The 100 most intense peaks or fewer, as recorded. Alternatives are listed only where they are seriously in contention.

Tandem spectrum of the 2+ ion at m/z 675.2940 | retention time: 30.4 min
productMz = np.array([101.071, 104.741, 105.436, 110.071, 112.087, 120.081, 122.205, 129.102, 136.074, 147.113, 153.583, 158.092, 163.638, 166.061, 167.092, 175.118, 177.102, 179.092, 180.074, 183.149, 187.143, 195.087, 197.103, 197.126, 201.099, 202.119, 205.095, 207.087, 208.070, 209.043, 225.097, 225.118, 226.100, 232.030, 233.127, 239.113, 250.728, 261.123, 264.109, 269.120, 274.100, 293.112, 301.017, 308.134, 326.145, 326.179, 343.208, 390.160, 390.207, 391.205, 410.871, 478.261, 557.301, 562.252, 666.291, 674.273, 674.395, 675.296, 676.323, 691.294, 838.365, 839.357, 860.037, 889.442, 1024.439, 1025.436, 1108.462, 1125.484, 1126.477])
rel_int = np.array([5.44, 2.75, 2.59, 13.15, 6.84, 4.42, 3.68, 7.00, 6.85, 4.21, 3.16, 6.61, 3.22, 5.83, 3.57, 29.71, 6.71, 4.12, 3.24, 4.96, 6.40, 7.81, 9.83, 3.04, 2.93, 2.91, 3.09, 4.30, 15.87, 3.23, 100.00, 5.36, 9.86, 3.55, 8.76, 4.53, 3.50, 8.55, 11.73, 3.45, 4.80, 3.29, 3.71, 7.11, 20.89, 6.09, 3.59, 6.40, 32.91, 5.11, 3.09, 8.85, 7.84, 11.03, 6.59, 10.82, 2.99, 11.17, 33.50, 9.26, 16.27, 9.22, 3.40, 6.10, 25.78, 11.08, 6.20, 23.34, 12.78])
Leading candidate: SHTWFEGDGSAR (almost certain, 99%)
PTMs: none
Matched intensity: 56%
Cleavages seen: 7 of 11
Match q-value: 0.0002
Source protein: histidine kinase (NITMOv2_0173, A0A0K2G6N9)
Residues: 518-529
Measured neutral mass: 1348.573 Da
Marked peaks:
- b2, 225.10
- y4, 390.21
- y1, 175.12
- y9, 1024.44
- y10, 1125.48
- b3, 326.15
- y8, 838.37
- H immonium, 110.07
- prec^2, 675.30
- y9+i, 1025.44
- y6, 562.25
- b2+i, 226.10
- a2, 197.10
- y7, 691.29
- b3-H2O, 308.13
- R-NH3 immonium, 112.09
- y1-NH3, 158.09
- prec-H2O^2, 666.29
- y10-NH3, 1108.46
- int(HT), 239.11
- F immonium, 120.08
- b2-H2O, 207.09

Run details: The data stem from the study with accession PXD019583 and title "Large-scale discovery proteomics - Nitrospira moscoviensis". Species: Nitrospira moscoviensis. Recorded for this sample: run type: fraction series; strain: M-1; genome: NZ_CP011801.1; material: cells; medium: NOB mineral salts medium with nitrite; setting: membrane bioreactor, steady state; extract: soluble protein fraction, high pH reversed-phase fractionated; fraction: high pH fraction 3. Cleavage enzyme: trypsin. Instrument for these spectra: Q Exactive.